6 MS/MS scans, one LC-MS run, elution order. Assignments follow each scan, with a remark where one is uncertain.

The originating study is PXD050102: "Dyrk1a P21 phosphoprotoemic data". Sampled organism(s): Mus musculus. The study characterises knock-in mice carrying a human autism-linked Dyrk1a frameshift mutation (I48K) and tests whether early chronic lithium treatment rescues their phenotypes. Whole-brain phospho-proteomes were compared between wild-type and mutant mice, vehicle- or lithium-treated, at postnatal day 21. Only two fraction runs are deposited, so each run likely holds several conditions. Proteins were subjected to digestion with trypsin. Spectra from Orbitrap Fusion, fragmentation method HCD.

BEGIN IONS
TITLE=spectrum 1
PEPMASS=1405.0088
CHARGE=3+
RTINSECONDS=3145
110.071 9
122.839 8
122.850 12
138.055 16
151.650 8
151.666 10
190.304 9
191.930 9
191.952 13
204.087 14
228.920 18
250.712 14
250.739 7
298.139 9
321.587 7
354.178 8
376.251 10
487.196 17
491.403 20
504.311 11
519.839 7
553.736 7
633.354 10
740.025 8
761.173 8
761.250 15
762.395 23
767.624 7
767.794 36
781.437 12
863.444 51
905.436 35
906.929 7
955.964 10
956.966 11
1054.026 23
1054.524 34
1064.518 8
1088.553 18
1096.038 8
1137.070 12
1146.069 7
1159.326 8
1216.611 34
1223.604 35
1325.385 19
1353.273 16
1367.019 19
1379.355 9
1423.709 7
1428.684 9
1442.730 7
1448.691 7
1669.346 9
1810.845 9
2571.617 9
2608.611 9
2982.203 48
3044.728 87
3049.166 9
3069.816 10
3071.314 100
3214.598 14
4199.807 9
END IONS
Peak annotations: {"y4": 781.44, "b1 +(tmtpro)-A": 376.25, "b2 +Q": 504.31, "b3 +E": 633.35, "b4 +E": 762.40, "b5 +T": 863.44, "b7 +PQ": 1088.55, "b8 +Q": 1216.61, "H immonium": 110.07}
Shortlist:
1. (tmtpro)-AQEETPQQPEAAAAVTTPVTPAGHS(ph)HPETNSNEK(tmtpro) - very weak
2. (tmtpro)-AQEETPQQPEAAAAVTTPVTPAGHSHPET(ph)NSNEK(tmtpro) - very weak
3. (tmtpro)-AQEETPQQPEAAAAVTT(ph)PVTPAGHSHPETNSNEK(tmtpro) - very weak
4. (tmtpro)-AQEETPQQPEAAAAVTTPVT(ph)PAGHSHPETNSNEK(tmtpro) - very weak
Positional isomers that this scan does not fully resolve.
Species: Mus musculus

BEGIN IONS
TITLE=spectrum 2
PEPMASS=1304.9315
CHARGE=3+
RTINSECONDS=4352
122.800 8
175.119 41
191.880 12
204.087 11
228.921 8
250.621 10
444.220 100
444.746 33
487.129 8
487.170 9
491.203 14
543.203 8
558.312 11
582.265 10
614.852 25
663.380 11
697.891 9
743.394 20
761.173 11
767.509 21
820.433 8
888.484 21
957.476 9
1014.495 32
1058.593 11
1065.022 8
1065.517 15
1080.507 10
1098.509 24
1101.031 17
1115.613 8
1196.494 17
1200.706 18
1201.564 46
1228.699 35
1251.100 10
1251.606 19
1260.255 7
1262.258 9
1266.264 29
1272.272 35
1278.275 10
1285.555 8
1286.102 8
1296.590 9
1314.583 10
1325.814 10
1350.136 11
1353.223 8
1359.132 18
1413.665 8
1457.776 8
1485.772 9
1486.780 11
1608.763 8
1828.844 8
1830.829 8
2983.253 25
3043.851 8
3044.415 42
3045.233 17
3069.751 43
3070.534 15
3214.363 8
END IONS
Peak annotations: {"y1 +R": 175.12, "y4 +PGD": 444.22, "y12": 1196.49, "b6": 888.48, "b6 2+": 444.75, "b8 +AV": 1058.59, "b9 +G": 1115.61, "b9 2+": 558.31, "b10 +L": 1228.70, "b10 2+": 614.85, "b11 2+ +P": 663.38, "b12 +C(cam)": 1485.77, "b12 2+": 743.39, "b14 2+ +PG": 820.43, "b18 2+": 1014.50, "b19 2+ +T": 1065.02, "b22 2+ +ASD": 1201.56, "b23 2+ +V": 1251.10, "b25 2+ +SE": 1359.13, "y12-H3PO4": 1098.51, "y14-H3PO4": 1314.58, "y15-H3PO4": 1413.67, "b24-NH3 2+": 1286.10, "b25-H2O 2+": 1350.14, "a10": 1200.71, "precursor-H3PO4 3+": 1272.27, "int. PGGSED": 543.20, "b19 2+ isotope": 1065.52, "b23 2+ isotope": 1251.61, "b12 isotope": 1486.78}
Shortlist:
1. (tmtpro)-SAGRPDAVGLPC(cam)PGGSEDTASDVSEPSGSAVSS(ph)PGDR - moderate
2. (tmtpro)-SAGRPDAVGLPC(cam)PGGSEDTASDVSEPSGS(ph)AVSSPGDR - very weak
3. (tmtpro)-SAGRPDAVGLPC(cam)PGGSEDTASDVSEPSGSAVS(ph)SPGDR - very weak
Positional isomers that this scan does not fully resolve.
Species: Mus musculus

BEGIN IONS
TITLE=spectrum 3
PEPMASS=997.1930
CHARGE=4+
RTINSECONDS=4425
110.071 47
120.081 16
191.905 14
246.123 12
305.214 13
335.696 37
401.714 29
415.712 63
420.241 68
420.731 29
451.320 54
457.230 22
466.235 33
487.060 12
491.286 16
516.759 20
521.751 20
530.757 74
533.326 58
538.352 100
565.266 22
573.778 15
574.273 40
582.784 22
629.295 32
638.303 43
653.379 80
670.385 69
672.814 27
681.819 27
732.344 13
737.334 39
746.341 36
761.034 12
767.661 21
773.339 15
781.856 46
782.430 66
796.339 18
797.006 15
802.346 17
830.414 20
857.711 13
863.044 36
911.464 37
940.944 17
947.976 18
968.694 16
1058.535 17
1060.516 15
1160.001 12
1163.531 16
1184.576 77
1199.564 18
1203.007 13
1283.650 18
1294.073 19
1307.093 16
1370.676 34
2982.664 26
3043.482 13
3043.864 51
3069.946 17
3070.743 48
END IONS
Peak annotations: {"y1 +K(tmtpro)": 451.32, "y2 +S": 538.35, "y3 +D": 653.38, "y5 +EE": 911.46, "y6 +F": 1058.54, "b1 +(tmtpro)-D": 420.24, "b2 +L": 533.33, "b3 +H": 670.39, "b3 2+": 335.70, "b4 +C(cam)": 830.41, "b4 2+": 415.71, "b5 2+ +T": 466.24, "b6 +E": 1060.52, "b6 2+": 530.76, "b7 2+ +S": 574.27, "b8 2+ +Q": 638.30, "b9 2+ +S": 681.82, "b10 2+ +E": 746.34, "b11 2+ +A": 781.86, "b18 3+": 773.34, "b19 2+ +S": 1203.01, "b19 3+": 802.35, "y8-H3PO4": 1184.58, "y9-H3PO4": 1283.65, "y10-H3PO4": 1370.68, "y18-H2O 2+": 1160.00, "y19-H3PO4 2+": 1163.53, "y22-H3PO4 2+": 1307.09, "b5-H2O 2+": 457.23, "b6-H2O 2+": 521.75, "b7-H2O 2+": 565.27, "b8-H2O 2+": 629.30, "b9-H2O 2+": 672.81, "b10-H2O 2+": 737.33, "b21-H2O 2+": 1294.07, "H immonium": 110.07, "F immonium": 120.08, "cleaved tag": 305.21}
Shortlist:
1. (tmtpro)-DLHC(cam)TESQSEASTEEGHDSLSVGS(ph)FEEDSK(tmtpro) - very strong
Bonds covered: 18 of 29
Species: Mus musculus
Order taken from the database: S12-D18, L20-S24

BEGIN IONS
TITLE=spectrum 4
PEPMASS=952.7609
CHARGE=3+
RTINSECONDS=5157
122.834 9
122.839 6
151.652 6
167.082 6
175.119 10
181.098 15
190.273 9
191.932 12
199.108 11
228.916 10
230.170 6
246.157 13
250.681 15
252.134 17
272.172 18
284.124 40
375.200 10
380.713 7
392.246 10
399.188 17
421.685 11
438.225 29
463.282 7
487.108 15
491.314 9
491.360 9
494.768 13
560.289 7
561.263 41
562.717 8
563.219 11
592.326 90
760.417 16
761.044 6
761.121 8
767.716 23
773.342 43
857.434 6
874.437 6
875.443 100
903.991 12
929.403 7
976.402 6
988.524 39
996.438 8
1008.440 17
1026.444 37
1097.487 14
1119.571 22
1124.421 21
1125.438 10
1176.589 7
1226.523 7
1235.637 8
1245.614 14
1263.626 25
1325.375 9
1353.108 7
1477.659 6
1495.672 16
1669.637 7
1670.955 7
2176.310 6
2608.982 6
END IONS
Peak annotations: {"y1 +R": 175.12, "y2 +A": 246.16, "y3 +E": 375.20, "y5 +GE": 561.26, "y7 +PD": 773.34, "y10 +PSS(ph)": 1124.42, "y10 2+": 562.72, "b1 +(tmtpro)-S": 392.25, "b2 +A": 463.28, "b3 +E": 592.33, "b5 +PA": 760.42, "b6 +D": 875.44, "b7 +L": 988.52, "b8 +M": 1119.57, "b9 +G": 1176.59, "b10 +S": 1263.63, "y8-H3PO4 2+": 421.69, "y9-H3PO4": 929.40, "y10-H3PO4": 1026.44, "y11-H3PO4": 1097.49, "y12-H3PO4": 1226.52, "y15-H3PO4": 1495.67, "b6-H2O": 857.43, "b10-H2O": 1245.61, "int. PT-H2O": 181.10, "int. PT": 199.11, "int. PAD": 284.12, "int. PTAE": 399.19}
Shortlist:
1. (tmtpro)-SAEPADLMGSPTAEAPSS(ph)PDGEEAR - strong
Bonds covered: 15 of 24
Species: Mus musculus
Order taken from the database: P4-A5, P11-A15, P16-S18, P19-D20, G21-E22

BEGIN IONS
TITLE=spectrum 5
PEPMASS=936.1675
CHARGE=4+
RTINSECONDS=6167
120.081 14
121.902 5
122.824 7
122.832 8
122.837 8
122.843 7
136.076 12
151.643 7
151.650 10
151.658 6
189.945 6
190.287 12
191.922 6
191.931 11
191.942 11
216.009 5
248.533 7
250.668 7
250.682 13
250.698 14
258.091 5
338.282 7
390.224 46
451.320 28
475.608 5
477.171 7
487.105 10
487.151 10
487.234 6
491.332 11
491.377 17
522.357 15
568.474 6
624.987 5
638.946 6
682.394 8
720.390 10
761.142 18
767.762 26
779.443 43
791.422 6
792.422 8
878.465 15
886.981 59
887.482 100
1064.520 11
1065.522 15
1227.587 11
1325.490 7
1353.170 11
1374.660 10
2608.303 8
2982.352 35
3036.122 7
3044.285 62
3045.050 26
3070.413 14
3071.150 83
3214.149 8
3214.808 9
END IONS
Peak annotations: {"y1 +K(tmtpro)": 451.32, "y2 +A": 522.36, "y3 +C(cam)": 682.39, "y4 +P": 779.44, "y4 2+": 390.22, "b4": 720.39, "b5 +A": 791.42, "b6 +S": 878.47, "b8 +EG": 1064.52, "b9 +Y": 1227.59, "b10 +F": 1374.66, "F immonium": 120.08, "Y immonium": 136.08, "b8 isotope": 1065.52}
Shortlist:
1. (tmtpro)-EGTQASEGYFSQSQEEEFAQS(ph)EEPC(cam)AK(tmtpro) - very weak
2. (tmtpro)-EGTQASEGYFS(ph)QSQEEEFAQSEEPC(cam)AK(tmtpro) - very weak
3. (tmtpro)-EGTQASEGYFSQS(ph)QEEEFAQSEEPC(cam)AK(tmtpro) - very weak
Positional isomers that this scan does not fully resolve.
Species: Mus musculus

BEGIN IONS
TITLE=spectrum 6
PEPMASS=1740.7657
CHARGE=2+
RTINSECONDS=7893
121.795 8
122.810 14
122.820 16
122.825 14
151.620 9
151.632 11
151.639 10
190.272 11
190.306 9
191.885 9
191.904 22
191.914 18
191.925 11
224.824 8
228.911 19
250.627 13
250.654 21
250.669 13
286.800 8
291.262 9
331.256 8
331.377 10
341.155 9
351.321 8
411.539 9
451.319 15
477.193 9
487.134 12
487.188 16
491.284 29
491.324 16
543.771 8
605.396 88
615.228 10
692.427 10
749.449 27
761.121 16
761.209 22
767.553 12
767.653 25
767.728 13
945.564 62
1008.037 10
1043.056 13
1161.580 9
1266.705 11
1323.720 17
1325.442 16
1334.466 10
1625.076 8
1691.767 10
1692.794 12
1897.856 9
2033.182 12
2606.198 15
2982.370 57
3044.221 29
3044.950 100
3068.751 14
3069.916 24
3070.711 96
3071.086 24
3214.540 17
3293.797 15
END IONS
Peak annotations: {"y1 +K(tmtpro)": 451.32, "y3 +PG": 605.40, "y4 +S": 692.43, "y5 +G": 749.45, "y7 +PV": 945.56, "y10 +TGY": 1266.71, "y11 +G": 1323.72, "y18 2+": 1043.06, "b6-H3PO4": 615.23, "precursor-H3PO4 2+": 1691.77}
Shortlist:
1. (ac)-ASES(ph)DTEEFYDAPEDVHLGTGYPVGSPGK(tmtpro) - very weak
2. (ac)-ASESDT(ph)EEFYDAPEDVHLGTGYPVGSPGK(tmtpro) - very weak
3. (ac)-AS(ph)ESDTEEFYDAPEDVHLGTGYPVGSPGK(tmtpro) - very weak
4. (ac)-ASESDTEEFY(ph)DAPEDVHLGTGYPVGSPGK(tmtpro) - very weak
Positional isomers that this scan does not fully resolve.
Species: Mus musculus